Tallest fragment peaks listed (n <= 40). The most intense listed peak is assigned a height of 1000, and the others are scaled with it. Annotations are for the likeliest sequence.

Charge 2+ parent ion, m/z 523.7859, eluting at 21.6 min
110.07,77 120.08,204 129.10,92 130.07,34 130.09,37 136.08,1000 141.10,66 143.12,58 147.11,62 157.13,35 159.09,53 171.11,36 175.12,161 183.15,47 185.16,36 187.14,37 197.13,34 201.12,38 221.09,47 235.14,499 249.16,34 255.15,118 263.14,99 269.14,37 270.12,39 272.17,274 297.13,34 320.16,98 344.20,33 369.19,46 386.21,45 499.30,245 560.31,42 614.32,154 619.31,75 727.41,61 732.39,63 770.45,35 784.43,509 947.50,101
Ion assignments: imm(Y) = 136.08, internal GL-CO = 143.12, internal GL = 171.11, y1+ = 175.12, internal YG = 221.09, a2+ = 235.14, y2-NH3+ = 255.15, b2+ = 263.14, y2+ = 272.17, b3+ = 320.16, y3-NH3+ = 369.19, y3+ = 386.21, y4+ = 499.30, y5+ = 614.32, y6+ = 727.41, y7+ = 784.43, y8+ = 947.50
Assignment: VYGLDINPR
Chance of being right: 99%
Mods: none | Neutral mass: 1045.557 Da

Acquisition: The sample was digested using trypsin. Run on Q Exactive.